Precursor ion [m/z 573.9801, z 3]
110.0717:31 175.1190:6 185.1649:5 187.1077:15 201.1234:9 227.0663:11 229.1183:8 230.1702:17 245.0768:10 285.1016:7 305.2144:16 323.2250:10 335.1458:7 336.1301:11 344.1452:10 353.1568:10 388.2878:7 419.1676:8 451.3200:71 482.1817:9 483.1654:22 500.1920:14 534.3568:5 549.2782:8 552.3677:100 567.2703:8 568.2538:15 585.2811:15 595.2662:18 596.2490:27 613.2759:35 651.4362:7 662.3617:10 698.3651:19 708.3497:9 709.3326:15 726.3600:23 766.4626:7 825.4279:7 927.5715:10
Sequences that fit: {"QSHM[+15.9949]LLVEDVTK[+304.2071]": "near certain, 99%"}
Chemical formula: C68[13C]7H127N17[15N]2O24S | Calculated mass: 1718.9198 Da | Error: -0.7 ppm | Share of listed intensity explained: 85% | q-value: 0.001 | Organism: Python bivittatus | Neutral mass: 1718.918 Da
Fragment assignments: imm(H) at 110.0717, internal VT at 201.1234, internal ED-H2O at 227.0663, internal VE at 229.1183, internal ED at 245.0768, internal HM[+15.9949] at 285.1016, tag ion at 305.2144, b3-H2O at 335.1458, b3-NH3 at 336.1301, internal VED at 344.1452, b3 at 353.1568, y1 at 451.3200, b4-H2O at 482.1817, b4-NH3 at 483.1654, b4 at 500.1920, y2-H2O at 534.3568, b5-CH4SO at 549.2782, y2 at 552.3677, a5 at 585.2811, b5-H2O at 595.2662, b5-NH3 at 596.2490, b5 at 613.2759, y3 at 651.4362, b6-CH4SO at 662.3617, a6 at 698.3651, b6-H2O at 708.3497, b6-NH3 at 709.3326, b6 at 726.3600, y4 at 766.4626, b7 at 825.4279

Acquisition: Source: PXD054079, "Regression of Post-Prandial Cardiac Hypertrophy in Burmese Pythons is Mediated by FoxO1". The sample originates from Python bivittatus. Sample details: material: heart ventricle tissue; mixed: pooled feeding timepoints (TMT multiplex). Enzymatic digestion was performed using trypsin. Analysis was carried out on Q Exactive HF-X. Fragment m/z values are singly charged equivalents where a charge could be assigned, and as recorded otherwise.